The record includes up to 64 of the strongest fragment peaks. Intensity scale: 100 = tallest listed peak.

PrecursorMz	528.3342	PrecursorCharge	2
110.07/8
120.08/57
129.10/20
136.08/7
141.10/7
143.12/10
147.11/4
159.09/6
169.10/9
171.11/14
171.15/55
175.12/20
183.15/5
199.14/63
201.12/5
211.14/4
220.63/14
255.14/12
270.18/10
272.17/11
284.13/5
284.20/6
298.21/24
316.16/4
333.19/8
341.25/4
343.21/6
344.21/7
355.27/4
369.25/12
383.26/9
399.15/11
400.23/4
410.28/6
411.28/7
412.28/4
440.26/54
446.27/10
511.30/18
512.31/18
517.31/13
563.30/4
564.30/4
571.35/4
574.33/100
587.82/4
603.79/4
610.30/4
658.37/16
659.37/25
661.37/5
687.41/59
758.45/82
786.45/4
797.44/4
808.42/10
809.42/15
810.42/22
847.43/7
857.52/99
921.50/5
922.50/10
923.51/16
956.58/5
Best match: VVVALGAISAR, 0.99
Mods: none | Monoisotopic mass: 1054.6499 Da | Precursor mass error: +3.8 ppm | Bond coverage: 9 of 10 | Source protein: Type-4 uracil-DNA glycosylase (Amuc_0551, B2UP19) | Position in protein: 241-251 | Precursor neutral mass: 1054.654 Da | Order not fixed by the main ion series: S9-A10
Ion assignments: 143.12 internal VA-28 | 171.11 internal VA | 171.15 a2 | 175.12 y1 | 199.14 b2 | 201.12 internal IS | 270.18 internal VVA | 284.20 internal VAL | 298.21 b3 | 316.16 y3-17 | 333.19 y3 | 341.25 a4 | 344.21 y7^2 | 369.25 b4 | 383.26 internal VVAL | 446.27 y4 | 517.31 y5 | 574.33 y6 | 687.41 y7 | 758.45 y8 | 857.52 y9 | 956.58 y10
Another precursor seems to contribute: KAPLPADDLFAPAPR, 3+, precursor 526.96. Ions: 272.17 y2 | 343.21 y3 | 410.28 b4 | 440.26 y4 | 511.30 y5 | 658.37 y6 | 808.42 b8 | 921.50 b9

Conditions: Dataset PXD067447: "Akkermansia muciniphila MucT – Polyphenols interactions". Sample: Akkermansia muciniphila ATCC BAA-835. Experimental condition: strain: MucT (ATCC BAA-835); material: cells; medium: basal medium; treatment: vehicle control; time: 21 h. Digestion was done with trypsin. The instrument was Orbitrap Exploris 480, and the fragmentation method was HCD.